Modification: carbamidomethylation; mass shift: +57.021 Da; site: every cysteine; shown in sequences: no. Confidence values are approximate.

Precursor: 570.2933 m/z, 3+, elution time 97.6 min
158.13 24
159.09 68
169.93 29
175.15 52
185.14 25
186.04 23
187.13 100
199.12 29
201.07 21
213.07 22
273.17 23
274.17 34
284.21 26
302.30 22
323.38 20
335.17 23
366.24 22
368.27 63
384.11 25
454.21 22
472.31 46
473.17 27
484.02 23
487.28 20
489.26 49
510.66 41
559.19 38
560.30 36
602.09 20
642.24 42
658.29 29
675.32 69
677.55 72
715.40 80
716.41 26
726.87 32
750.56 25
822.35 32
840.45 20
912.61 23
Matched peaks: 175.15 -> y1+, 489.26 -> y4+, 675.32 -> y5+, 822.35 -> y6+, 302.30 -> b3+, 487.28 -> b5+, 158.13 -> y1-NH3+, 658.29 -> y5-NH3+, 284.21 -> b3-H2O+, 335.17 -> b7-H2O++, 187.13 -> a2+, 274.17 -> a3+, 159.09 -> imm. W
Rank 1: TLSGQVTEAFWNSIR
How sure: highly likely
Modifications: none
Molecular formula: C76H117N21O24
Calculated monoisotopic mass: 1707.8580 Da
Precursor error: +0.0 ppm
Bonds covered: 6 of 14
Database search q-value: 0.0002
From protein: Methionine synthase (metH, A0QZX6)
Taxon: Mycolicibacterium smegmatis
Measured neutral mass: 1707.858 Da

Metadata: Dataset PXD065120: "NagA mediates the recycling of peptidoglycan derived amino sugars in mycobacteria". Organism of origin: Mycolicibacterium smegmatis. Digestion: trypsin. Recorded on Orbitrap Fusion. Fragments were measured at unit resolution, so match them within 0.5 m/z.